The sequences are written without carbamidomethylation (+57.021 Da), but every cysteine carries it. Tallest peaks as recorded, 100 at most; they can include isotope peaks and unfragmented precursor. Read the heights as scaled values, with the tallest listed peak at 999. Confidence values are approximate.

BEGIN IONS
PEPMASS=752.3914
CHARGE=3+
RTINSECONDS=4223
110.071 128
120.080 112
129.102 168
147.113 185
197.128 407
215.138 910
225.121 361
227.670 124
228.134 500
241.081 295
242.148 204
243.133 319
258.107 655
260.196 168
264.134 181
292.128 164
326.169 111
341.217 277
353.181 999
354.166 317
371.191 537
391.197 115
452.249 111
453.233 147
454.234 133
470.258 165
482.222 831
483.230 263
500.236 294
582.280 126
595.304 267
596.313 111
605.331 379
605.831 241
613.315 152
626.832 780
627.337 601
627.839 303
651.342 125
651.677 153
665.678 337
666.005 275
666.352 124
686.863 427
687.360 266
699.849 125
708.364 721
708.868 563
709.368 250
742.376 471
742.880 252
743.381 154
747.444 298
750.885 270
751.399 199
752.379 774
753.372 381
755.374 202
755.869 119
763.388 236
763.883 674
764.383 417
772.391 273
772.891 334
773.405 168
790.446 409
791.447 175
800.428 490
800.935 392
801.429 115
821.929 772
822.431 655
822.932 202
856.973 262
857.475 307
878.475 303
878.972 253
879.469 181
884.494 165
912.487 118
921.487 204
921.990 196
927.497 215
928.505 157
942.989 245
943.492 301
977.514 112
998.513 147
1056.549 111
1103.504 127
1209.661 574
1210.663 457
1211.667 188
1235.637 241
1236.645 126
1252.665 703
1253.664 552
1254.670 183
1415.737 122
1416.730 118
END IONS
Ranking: no reliable match
Observed mass: 2254.152 Da

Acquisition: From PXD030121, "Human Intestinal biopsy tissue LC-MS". The specimen is from Homo sapiens. The protease here was trypsin. Mass spectrometer: Orbitrap Exploris 480. Fragmentation method: HCD.